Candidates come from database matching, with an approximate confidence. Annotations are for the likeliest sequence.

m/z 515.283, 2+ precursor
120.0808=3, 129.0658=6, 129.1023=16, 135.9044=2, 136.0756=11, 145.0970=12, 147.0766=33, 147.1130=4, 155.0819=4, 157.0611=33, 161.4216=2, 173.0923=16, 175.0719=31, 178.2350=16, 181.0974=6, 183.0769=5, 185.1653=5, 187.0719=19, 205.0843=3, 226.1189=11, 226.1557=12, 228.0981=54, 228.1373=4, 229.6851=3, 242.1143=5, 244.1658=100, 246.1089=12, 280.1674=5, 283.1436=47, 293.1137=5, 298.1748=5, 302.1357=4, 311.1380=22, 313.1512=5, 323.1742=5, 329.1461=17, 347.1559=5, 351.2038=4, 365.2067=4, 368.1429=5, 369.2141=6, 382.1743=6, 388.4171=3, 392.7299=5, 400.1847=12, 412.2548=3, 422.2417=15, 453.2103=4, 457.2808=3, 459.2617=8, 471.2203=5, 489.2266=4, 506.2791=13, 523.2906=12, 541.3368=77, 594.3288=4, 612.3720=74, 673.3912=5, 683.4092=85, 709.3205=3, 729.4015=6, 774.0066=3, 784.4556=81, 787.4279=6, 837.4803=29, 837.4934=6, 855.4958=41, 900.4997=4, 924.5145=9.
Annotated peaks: 129.1023 = y1-H2O | 145.0970 = int(AT-CO) | 147.0766 = a2 | 147.1130 = y1 | 155.0819 = int(AT-H2O) | 157.0611 = b2-H2O | 173.0923 = int(AT) | 175.0719 = b2 | 226.1557 = y2-H2O | 228.0981 = b3-H2O | 244.1658 = y2 | 246.1089 = b3 | 298.1748 = y6-NH3++ | 329.1461 = b4-H2O | 347.1559 = b4 | 369.2141 = int(APTV) | 392.7299 = y8++ | 400.1847 = b5-H2O | 471.2203 = b6-H2O | 489.2266 = b6 | 506.2791 = prec-H2O++ | 541.3368 = y5 | 612.3720 = y6 | 683.4092 = y7 | 784.4556 = y8 | 837.4803 = y9-H2O | 855.4958 = y9 | 924.5145 = y10-H2O
Assignment: SSATAAPTVPK
Est. probability: 99%
Chemical formula: C44H76N12O16; Intensity explained: 73%; Cleavages seen: 7 of 10; Protein: Regulator of chromosome condensation-like (LOC113505125, A0A7E5WT37); Location: 14-24; Protein's organism: Trichoplusia ni; Order not fixed by the main ion series: P7-V9

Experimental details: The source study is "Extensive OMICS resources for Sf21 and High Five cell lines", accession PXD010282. Species in the dataset: Spodoptera frugiperda and Trichoplusia ni. Recorded for this sample: strain: High Five; material: cells; extract: tryptic peptides, high pH reversed-phase prefractionated; method: MaxQuant Andromeda peak list, HCD FTMS. Cleavage enzyme: trypsin. Multiply charged fragments may be listed at their singly charged m/z, since the data were charge-deconvoluted.